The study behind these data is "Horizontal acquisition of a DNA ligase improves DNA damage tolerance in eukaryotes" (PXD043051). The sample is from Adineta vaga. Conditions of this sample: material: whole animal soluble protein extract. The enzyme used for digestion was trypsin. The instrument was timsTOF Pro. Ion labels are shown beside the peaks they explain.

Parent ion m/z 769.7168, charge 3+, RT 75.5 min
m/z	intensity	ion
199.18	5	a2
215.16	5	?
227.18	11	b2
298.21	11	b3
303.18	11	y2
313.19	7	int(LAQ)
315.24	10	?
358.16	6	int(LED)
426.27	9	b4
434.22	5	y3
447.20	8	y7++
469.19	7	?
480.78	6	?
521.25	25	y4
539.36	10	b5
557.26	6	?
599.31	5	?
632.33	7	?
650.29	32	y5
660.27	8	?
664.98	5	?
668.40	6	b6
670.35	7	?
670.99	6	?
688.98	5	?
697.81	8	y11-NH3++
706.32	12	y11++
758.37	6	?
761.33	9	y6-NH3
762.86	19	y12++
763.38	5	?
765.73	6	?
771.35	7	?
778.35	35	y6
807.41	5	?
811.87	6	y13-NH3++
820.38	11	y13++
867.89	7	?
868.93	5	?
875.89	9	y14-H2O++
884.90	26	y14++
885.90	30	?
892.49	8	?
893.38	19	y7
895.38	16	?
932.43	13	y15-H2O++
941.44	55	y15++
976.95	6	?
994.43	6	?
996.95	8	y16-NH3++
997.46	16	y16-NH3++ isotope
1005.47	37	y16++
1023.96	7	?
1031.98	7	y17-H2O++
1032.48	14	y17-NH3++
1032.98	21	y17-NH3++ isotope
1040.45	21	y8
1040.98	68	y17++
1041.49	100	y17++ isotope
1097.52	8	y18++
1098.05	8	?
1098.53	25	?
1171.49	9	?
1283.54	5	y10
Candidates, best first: {"LLAQLEDLKNEFDQESMQR": "99%"}
Chemical formula: C98H159N27O35S; Error: +3.2 ppm; Backbone bonds with an ion: 16 of 18; Precursor neutral mass: 2306.129 Da; Residues the ladder does not order: N10-E11, Q18-R19